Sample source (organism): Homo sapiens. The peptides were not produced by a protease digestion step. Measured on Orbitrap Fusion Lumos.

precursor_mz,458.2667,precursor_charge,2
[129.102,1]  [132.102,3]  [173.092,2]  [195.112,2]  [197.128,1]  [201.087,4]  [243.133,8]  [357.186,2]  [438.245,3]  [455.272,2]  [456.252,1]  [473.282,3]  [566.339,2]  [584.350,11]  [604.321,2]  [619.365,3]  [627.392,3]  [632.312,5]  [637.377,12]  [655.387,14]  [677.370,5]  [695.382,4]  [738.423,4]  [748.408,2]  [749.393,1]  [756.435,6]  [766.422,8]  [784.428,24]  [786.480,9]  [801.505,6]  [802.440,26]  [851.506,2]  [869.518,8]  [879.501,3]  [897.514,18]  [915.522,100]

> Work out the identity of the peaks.
y1 +L 132.102, y7 786.480, b2 +EA 201.087, b3 +R 357.186, b4 +V 456.252, b5 +K 584.350, b6 +A 655.387, b7 +E 784.428, y2-18 243.133, b4-18 438.245, b5-18 566.339, b6-18 637.377, b7-18 766.422, a2 173.092, a6 627.392, a7 756.435, prec 915.522

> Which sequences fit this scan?
EARVKAEL
Certainty: 99%
Other contenders: none

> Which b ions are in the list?
b2, b3, b4, b5, b6 and b7.